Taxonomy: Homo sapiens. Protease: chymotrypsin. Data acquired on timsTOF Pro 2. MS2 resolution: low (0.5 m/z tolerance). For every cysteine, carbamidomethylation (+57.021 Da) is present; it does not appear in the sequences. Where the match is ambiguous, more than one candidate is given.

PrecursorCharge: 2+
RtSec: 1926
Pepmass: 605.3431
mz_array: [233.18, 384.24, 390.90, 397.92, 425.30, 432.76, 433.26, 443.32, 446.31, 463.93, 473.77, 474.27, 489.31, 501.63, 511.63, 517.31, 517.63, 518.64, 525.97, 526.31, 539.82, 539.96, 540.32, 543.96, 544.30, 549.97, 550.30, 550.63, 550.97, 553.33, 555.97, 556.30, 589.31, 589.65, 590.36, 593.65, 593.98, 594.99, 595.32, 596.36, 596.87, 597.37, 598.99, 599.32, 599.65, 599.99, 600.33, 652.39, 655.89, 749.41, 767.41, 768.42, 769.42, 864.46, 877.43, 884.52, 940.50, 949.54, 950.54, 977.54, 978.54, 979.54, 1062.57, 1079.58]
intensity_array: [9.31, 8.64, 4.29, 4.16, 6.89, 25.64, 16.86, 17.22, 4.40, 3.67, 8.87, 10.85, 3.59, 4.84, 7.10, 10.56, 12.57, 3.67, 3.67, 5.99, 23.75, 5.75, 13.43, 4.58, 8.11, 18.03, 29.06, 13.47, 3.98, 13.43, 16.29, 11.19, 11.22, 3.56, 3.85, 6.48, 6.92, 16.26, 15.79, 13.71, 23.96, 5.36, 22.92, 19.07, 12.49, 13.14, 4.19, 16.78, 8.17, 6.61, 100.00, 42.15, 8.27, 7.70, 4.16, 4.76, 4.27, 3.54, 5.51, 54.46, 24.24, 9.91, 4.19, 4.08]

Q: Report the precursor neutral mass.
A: 1208.672 Da, the result of (m/z minus 1.00728) times 2.

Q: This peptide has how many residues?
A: The peptide has 11 residues.

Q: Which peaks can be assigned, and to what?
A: {"y2": 233.18, "y4": 443.32, "y9": 940.50, "b5": 553.33, "b6": 652.39, "b7": 767.41, "b7²⁺": 384.24, "b8": 864.46, "b8²⁺": 432.76, "b9": 977.54, "b10²⁺": 539.82, "y4-H2O": 425.30, "y5-H2O": 540.32, "b7-H2O": 749.41, "a9": 949.54, "b7 iso1": 768.42, "b9 iso1": 978.54}

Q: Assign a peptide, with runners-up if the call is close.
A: RIPADVDPLTI
Probability correct: 99%

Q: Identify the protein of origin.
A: Alpha-crystallin B chain (CRYAB, P02511), residues 123 to 133.

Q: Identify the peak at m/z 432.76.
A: For m/z 432.76, the assignment is b8²⁺: the first 8 residues (RIPADVDP), charge 2+.

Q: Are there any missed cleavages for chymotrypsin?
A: No cut occurred after L9, so the count is 1.